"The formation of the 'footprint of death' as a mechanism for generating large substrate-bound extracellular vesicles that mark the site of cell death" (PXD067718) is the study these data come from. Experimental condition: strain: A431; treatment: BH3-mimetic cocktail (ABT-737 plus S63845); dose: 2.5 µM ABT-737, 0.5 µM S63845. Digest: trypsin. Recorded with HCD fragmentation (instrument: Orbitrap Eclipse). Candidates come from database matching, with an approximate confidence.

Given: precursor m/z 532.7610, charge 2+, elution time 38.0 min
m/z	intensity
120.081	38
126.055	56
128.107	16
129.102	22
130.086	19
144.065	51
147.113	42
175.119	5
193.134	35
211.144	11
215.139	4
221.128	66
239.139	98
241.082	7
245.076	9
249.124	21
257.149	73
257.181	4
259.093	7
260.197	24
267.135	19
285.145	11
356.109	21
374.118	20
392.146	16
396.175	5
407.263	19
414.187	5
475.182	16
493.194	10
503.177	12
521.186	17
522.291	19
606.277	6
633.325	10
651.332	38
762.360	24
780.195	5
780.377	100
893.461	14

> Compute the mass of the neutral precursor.
1063.507 Da, which is the difference m/z − 1.00728 multiplied by 2.

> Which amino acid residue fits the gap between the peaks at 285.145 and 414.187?
Taking the difference yields 129.042, in agreement with glutamate (E), residue mass 129.043.

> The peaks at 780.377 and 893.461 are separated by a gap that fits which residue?
The two peaks differ by 113.084; this matches leucine or isoleucine (L/I), residue mass 113.084.

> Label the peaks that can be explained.
120.081: Imm-F, 129.102: y(1)-H2O, 130.086: y(1)-NH3, 144.065: a(1), 147.113: y(1), 241.082: int(EE-H2O), 245.076: int(ED), 257.149: a(2), 259.093: int(EE), 260.197: y(2), 267.135: b(2)-H2O, 285.145: b(2), 356.109: int(EED-H2O), 374.118: int(EED), 392.146: int(EDF), 396.175: b(3)-H2O, 407.263: y(3), 414.187: b(3), 521.186: int(EEDF), 522.291: y(4), 633.325: y(5)-H2O, 651.332: y(5), 762.360: y(6)-H2O, 780.377: y(6), 893.461: y(7)

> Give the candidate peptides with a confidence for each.
(ac)-ELEEDFIK - probable